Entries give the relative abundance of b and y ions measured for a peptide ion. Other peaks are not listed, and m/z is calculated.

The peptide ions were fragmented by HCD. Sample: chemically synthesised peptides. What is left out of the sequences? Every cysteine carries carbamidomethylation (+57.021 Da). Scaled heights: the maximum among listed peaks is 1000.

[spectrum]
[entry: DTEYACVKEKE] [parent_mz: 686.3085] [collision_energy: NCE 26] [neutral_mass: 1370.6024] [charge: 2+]
148.06[126] y(1)
217.08[474] b(2)
276.16[432] y(2)
346.12[884] b(3)
396.70[21] y(6)^2
405.20[242] y(3)
432.22[42] y(7)^2
509.19[337] b(4)
513.75[484] y(8)^2
533.29[516] y(4)
578.27[695] y(9)^2
580.22[263] b(5)
612.78[200] b(10)^2
628.79[642] y(10)^2
632.36[263] y(5)
740.26[137] b(6)
792.39[695] y(6)
839.32[116] b(7)
863.43[1000] y(7)
967.42[21] b(8)
1026.49[684] y(8)
1096.46[253] b(9)
1155.54[221] y(9)
1224.56[42] b(10)

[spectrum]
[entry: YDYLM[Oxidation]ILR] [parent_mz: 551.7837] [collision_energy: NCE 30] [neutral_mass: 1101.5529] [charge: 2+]
175.12[210] y(1)
279.10[680] b(2)
288.20[160] y(2)
401.29[240] y(3)
412.74[190] y(6)^2
442.16[250] b(3)
548.32[760] y(4)
661.41[720] y(5)
824.47[1000] y(6)
939.50[760] y(7)

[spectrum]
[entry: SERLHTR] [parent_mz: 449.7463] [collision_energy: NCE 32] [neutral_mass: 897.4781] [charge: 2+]
175.12[1000] y(1)
217.08[70] b(2)
276.17[70] y(2)
312.17[20] b(5)^2
341.71[190] y(5)^2
362.69[50] b(6)^2
373.18[80] b(3)
406.23[10] y(6)^2
413.23[110] y(3)
486.27[10] b(4)
526.31[150] y(4)
623.33[120] b(5)
724.37[60] b(6)

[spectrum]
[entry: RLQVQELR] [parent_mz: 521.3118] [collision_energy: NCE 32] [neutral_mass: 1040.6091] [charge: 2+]
175.12[455] y(1)
288.20[1000] y(2)
497.32[91] b(4)
625.38[182] b(5)
754.42[818] b(6)
772.43[182] y(6)
867.50[182] b(7)
885.52[182] y(7)

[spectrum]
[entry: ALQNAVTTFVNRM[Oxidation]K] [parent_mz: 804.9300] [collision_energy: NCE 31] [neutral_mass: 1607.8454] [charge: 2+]
147.11[177] y(1)
185.13[294] b(2)
313.19[265] b(3)
427.23[206] b(4)
450.25[59] y(3)
498.27[618] b(5)
506.77[59] y(8)^2
564.29[177] y(4)
597.34[177] b(6)
648.84[118] y(11)^2
663.36[206] y(5)
698.38[59] b(7)
712.87[382] y(12)^2
769.41[59] y(13)^2
810.43[265] y(6)
911.48[323] y(7)
1012.52[1000] y(8)
1111.59[500] y(9)
1182.63[206] y(10)
1296.67[265] y(11)

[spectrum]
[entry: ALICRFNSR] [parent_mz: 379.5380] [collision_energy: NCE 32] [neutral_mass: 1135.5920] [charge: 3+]
175.12[90] y(1)
185.13[80] b(2)
262.15[30] y(2)
340.19[40] y(5)^2
376.19[40] y(3)
420.20[440] y(6)^2
476.74[1000] y(7)^2
523.26[130] y(4)
533.28[200] y(8)^2

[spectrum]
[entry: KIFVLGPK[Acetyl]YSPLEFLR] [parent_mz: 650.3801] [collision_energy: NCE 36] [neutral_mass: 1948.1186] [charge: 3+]
175.12[180] y(1)
242.19[10] b(2)
288.20[20] y(2)
387.73[200] y(6)^2
389.25[40] b(3)
431.25[40] y(7)^2
435.27[180] y(3)
488.32[90] b(4)
564.31[290] y(4)
601.41[160] b(5)
646.36[50] y(10)^2
658.43[150] b(6)
677.40[250] y(5)
755.48[20] b(7)
774.45[1000] y(6)
831.47[30] b(14)^2
861.48[520] y(7)
925.59[160] b(8)
1024.55[480] y(8)
1088.65[30] b(9)
1175.68[10] b(10)
1194.65[60] y(9)
1348.73[30] y(11)